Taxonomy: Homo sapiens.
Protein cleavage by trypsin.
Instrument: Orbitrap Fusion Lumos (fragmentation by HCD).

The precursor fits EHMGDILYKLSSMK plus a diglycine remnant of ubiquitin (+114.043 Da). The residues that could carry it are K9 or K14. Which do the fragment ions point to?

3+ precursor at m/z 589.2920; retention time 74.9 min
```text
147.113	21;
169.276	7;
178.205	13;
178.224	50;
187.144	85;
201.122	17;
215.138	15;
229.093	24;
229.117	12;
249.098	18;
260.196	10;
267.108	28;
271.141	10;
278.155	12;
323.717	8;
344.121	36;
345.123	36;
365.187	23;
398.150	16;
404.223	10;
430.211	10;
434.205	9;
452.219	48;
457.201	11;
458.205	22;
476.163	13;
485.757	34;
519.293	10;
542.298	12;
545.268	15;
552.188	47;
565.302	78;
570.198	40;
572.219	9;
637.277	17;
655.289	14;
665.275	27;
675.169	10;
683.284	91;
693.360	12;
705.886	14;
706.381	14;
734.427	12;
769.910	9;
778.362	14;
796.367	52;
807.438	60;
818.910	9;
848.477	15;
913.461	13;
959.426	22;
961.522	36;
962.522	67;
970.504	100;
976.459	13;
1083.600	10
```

Localized to K9: EHMGDILYK(+114.04)LSSMK. When tested against y3 at 365.187, y4 at 452.219 and y5 at 565.302, the placement at K9 holds and the placement at K14 does not.

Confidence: confident
Peak assignments: [(147.113, "y1"), (201.122, "internal LS"), (229.117, "internal DI"), (249.098, "b2-H2O"), (267.108, "b2"), (278.155, "y2"), (365.187, "y3"), (398.150, "b3"), (404.223, "y6^2"), (434.205, "y4-H2O"), (452.219, "y4"), (485.757, "y7^2"), (519.293, "internal LYK(+114.04)"), (542.298, "y8^2"), (552.188, "b5-H2O"), (565.302, "y5"), (570.198, "b5"), (655.289, "a6"), (665.275, "b6-H2O"), (683.284, "b6"), (778.362, "b7-H2O"), (796.367, "b7"), (807.438, "y6"), (818.910, "y13^2"), (959.426, "b8"), (970.504, "y7"), (1083.600, "y8")]